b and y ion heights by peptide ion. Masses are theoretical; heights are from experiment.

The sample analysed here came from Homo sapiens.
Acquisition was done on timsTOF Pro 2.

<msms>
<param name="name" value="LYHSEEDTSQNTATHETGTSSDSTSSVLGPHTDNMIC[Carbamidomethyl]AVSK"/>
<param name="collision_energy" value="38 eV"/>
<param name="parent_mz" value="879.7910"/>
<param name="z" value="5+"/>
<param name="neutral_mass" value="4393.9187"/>
<mz_array>564.281 652.773 686.821 715.332 771.874 864.924 908.440 958.964 972.914 975.405 1002.480 1051.948 1062.438 1095.464 1275.582</mz_array>
<intensity_array>61.91 63.48 100.00 76.17 63.48 84.13 76.17 71.44 34.91 50.78 33.33 65.09 36.50 42.85 17.46</intensity_array>
<annotation>"y5" "b11++" "y12++" "y13++" "y14++" "y16++" "y17++" "y18++" "b17++" "b8" "y19++" "b19++" "b9" "b20++" "y11"</annotation>
</msms>

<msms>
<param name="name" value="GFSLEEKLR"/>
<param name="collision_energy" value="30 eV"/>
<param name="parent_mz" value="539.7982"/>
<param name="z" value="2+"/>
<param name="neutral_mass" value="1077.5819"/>
<mz_array>205.097 288.203 292.129 416.298 534.256 545.341 663.298 674.383 787.467 874.499</mz_array>
<intensity_array>7.75 34.89 62.79 52.73 8.53 100.00 9.30 90.67 45.73 79.05</intensity_array>
<annotation>"b2" "y2" "b3" "y3" "b5" "y4" "b6" "y5" "y6" "y7"</annotation>
</msms>

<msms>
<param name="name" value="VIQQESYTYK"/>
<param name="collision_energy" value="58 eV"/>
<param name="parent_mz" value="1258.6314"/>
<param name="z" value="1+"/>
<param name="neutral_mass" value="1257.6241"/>
<mz_array>310.176 341.218 411.224 469.277 574.287 598.320 661.319 685.352 790.362 848.415 918.420 949.463 1046.479 1112.526</mz_array>
<intensity_array>30.76 33.84 61.52 76.90 89.21 100.00 43.07 36.91 49.22 73.83 63.09 67.68 47.68 16.92</intensity_array>
<annotation>"y2" "b3" "y3" "b4" "y4" "b5" "y5" "b6" "y6" "b7" "y7" "b8" "y8" "b9"</annotation>
</msms>

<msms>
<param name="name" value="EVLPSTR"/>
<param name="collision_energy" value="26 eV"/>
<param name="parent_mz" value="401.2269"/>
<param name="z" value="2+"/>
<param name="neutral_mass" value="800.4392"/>
<mz_array>229.118 276.167 342.202 363.199 460.251 573.336 672.404</mz_array>
<intensity_array>2.16 3.09 6.41 20.79 100.00 25.73 7.96</intensity_array>
<annotation>"b2" "y2" "b3" "y3" "y4" "y5" "y6"</annotation>
</msms>

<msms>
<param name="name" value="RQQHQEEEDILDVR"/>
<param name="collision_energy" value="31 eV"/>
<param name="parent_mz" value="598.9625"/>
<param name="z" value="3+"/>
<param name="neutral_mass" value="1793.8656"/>
<mz_array>274.187 275.646 339.675 389.214 404.196 413.226 468.718 502.298 533.239 550.284 590.753 615.382 623.302 647.295 678.343 691.831 730.409 761.350 807.386 859.452 936.428 988.495</mz_array>
<intensity_array>80.18 50.44 80.18 18.92 65.77 25.22 100.00 61.28 51.37 99.12 47.75 55.86 49.56 26.12 9.01 49.56 10.81 74.76 38.75 23.43 11.71 42.33</intensity_array>
<annotation>"y2" "b4++" "b5++" "y3" "b6++" "b3" "b7++" "y4" "b8++" "b4" "b9++" "y5" "y10++" "b10++" "b5" "y11++" "y6" "b12++" "b6" "y7" "b7" "y8"</annotation>
</msms>

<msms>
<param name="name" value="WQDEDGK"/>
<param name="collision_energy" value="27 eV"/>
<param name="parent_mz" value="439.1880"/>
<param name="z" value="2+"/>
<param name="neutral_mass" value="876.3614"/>
<mz_array>204.134 315.145 319.161 430.172 448.204 559.215 563.231 691.289 731.263</mz_array>
<intensity_array>15.05 14.92 39.55 11.68 28.03 5.58 100.00 58.74 12.71</intensity_array>
<annotation>"y2" "b2" "y3" "b3" "y4" "b4" "y5" "y6" "b6"</annotation>
</msms>

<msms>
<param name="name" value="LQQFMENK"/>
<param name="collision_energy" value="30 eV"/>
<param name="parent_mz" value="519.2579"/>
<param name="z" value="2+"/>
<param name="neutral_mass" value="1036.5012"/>
<mz_array>242.150 261.156 370.208 390.198 521.239 668.307 796.366 924.424</mz_array>
<intensity_array>32.57 53.47 48.83 65.14 46.51 60.45 100.00 27.91</intensity_array>
<annotation>"b2" "y2" "b3" "y3" "y4" "y5" "y6" "y7"</annotation>
</msms>

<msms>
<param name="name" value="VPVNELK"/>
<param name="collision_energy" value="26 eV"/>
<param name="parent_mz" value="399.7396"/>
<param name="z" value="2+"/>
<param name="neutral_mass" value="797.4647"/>
<mz_array>260.197 389.239 503.282 539.282 602.351 699.404</mz_array>
<intensity_array>18.88 15.38 100.00 29.37 87.40 41.26</intensity_array>
<annotation>"y2" "y3" "y4" "b5" "y5" "y6"</annotation>
</msms>

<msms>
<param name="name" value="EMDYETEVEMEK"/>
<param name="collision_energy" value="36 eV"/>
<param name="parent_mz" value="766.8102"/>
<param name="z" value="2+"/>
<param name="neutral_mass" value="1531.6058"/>
<mz_array>261.090 376.117 407.196 536.238 539.181 635.307 668.223 764.349 769.271 865.397 898.313 994.440 1157.503 1272.530</mz_array>
<intensity_array>37.28 46.36 24.55 100.00 26.37 20.91 43.63 25.46 35.45 65.48 26.37 58.20 10.00 30.91</intensity_array>
<annotation>"b2" "b3" "y3" "y4" "b4" "y5" "b5" "y6" "b6" "y7" "b7" "y8" "y9" "y10"</annotation>
</msms>

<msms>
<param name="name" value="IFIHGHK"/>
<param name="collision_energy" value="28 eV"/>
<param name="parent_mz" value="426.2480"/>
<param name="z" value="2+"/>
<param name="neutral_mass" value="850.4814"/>
<mz_array>261.160 284.172 341.193 478.252 591.336 738.405</mz_array>
<intensity_array>13.11 33.33 66.65 65.04 100.00 39.36</intensity_array>
<annotation>"b2" "y2" "y3" "y4" "y5" "y6"</annotation>
</msms>

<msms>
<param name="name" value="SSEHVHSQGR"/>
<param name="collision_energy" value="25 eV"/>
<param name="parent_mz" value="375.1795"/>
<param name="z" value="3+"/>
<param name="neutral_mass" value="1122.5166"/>
<mz_array>339.154 342.183 360.199 410.712 441.173 447.231 475.234 518.750 584.290 683.358 820.417</mz_array>
<intensity_array>47.17 32.08 34.59 28.93 24.52 51.56 27.66 30.20 100.00 74.22 6.92</intensity_array>
<annotation>"b6++" "y6++" "y3" "y7++" "b4" "y4" "y8++" "y9++" "y5" "y6" "y7"</annotation>
</msms>

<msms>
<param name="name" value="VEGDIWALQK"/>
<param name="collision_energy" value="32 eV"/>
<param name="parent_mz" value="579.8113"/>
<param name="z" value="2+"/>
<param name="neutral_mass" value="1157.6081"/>
<mz_array>229.118 275.171 286.140 388.255 401.167 459.293 514.251 645.372 758.456 873.483 884.451 930.504 1059.547</mz_array>
<intensity_array>35.03 51.81 22.63 78.12 35.77 100.00 46.00 55.47 28.47 21.90 67.14 58.40 46.00</intensity_array>
<annotation>"b2" "y2" "b3" "y3" "b4" "y4" "b5" "y5" "y6" "y7" "b8" "y8" "y9"</annotation>
</msms>

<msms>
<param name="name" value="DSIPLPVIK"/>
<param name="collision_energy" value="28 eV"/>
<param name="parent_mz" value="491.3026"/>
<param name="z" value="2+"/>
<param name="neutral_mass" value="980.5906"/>
<mz_array>203.066 260.197 413.203 456.318 569.402 666.455 779.539</mz_array>
<intensity_array>29.76 29.35 4.54 42.97 14.05 100.00 11.57</intensity_array>
<annotation>"b2" "y2" "b4" "y4" "y5" "y6" "y7"</annotation>
</msms>